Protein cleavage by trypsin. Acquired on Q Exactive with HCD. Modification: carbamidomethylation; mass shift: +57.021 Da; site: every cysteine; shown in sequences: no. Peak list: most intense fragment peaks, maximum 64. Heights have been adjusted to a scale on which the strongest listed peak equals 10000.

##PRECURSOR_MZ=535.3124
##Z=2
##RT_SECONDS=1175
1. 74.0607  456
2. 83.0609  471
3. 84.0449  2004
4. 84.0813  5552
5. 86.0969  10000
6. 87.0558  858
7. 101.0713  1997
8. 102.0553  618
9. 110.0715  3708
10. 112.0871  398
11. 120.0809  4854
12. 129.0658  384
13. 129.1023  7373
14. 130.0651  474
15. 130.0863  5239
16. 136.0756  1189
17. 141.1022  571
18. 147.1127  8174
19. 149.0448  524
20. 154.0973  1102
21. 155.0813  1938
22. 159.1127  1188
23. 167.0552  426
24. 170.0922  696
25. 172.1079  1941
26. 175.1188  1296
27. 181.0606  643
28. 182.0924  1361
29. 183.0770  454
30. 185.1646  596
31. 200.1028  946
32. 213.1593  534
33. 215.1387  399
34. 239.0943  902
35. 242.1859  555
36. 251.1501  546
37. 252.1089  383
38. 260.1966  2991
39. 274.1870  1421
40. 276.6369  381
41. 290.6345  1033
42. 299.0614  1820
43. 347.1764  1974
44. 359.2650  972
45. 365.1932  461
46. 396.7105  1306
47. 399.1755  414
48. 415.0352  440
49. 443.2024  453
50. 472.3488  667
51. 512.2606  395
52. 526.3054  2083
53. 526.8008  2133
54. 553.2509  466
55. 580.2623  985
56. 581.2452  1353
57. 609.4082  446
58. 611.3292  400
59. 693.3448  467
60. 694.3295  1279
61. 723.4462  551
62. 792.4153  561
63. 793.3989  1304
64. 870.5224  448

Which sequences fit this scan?
  QAFNHLVIK - 0.99

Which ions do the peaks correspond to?
y1 (147.1127) | y2 (260.1966) | y3 (359.2650) | y4 (472.3488) | y5 (609.4082) | y6 (723.4462) | y7 (870.5224) | b2 (200.1028) | y1-18 (129.1023) | y1-17 (130.0863) | y2-18 (242.1859) | b2-18 (182.0924) | b2-17 (183.0770) | b4-18 (443.2024) | b5-18 (580.2623) | b5-17 (581.2452) | b5-18(2+) (290.6345) | b6-18 (693.3448) | b6-17 (694.3295) | b7-18 (792.4153) | b7-17 (793.3989) | b7-18(2+) (396.7105) | a1 (101.0713) | a2 (172.1079) | precursor-18(2+) (526.3054) | precursor-17(2+) (526.8008) | internal LV-28 (185.1646) | internal LV (213.1593) | internal HL (251.1501) | internal NH (252.1089) | internal NHL (365.1932) | internal FNH (399.1755) | internal FNHL (512.2606) | imm. Q-17 (84.0449) | imm. K-17 (84.0813) | imm. L/I (86.0969) | imm. N (87.0558) | imm. H (110.0715) | imm. F (120.0809)